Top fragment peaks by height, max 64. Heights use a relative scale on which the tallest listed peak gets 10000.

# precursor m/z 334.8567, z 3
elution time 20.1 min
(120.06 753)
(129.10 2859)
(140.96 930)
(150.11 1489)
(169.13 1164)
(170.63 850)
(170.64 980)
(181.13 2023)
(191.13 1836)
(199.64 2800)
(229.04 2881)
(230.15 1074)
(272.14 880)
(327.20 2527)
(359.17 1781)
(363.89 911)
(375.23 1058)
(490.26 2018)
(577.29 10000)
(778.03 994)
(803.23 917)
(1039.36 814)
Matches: {"KTPVSDRVT": "firm"}
Mods: none; Elemental formula: C42H75N13O15; Monoisotopic mass: 1001.5506 Da; Intensity explained: 48%; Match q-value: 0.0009; Protein: Albumin (ALB, P02768); Position in protein: 490-498; Species: Homo sapiens; Precursor neutral mass: 1001.548 Da
Identified fragments: 120.06 (y1 +T), 375.23 (y3 +RV), 490.26 (y4 +D), 577.29 (y5 +S), 230.15 (b2 +KT), 327.20 (b3 +P), 272.14 (internal-DR), 359.17 (internal-SDR)

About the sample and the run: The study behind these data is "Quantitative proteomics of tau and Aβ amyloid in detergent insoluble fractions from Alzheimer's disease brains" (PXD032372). The biological source of the sample is Homo sapiens. The sample: material: frontal cortex; clinical group: Alzheimer's disease. The digesting enzyme was Lys-N. The instrument was Orbitrap Eclipse, and the fragmentation method was HCD.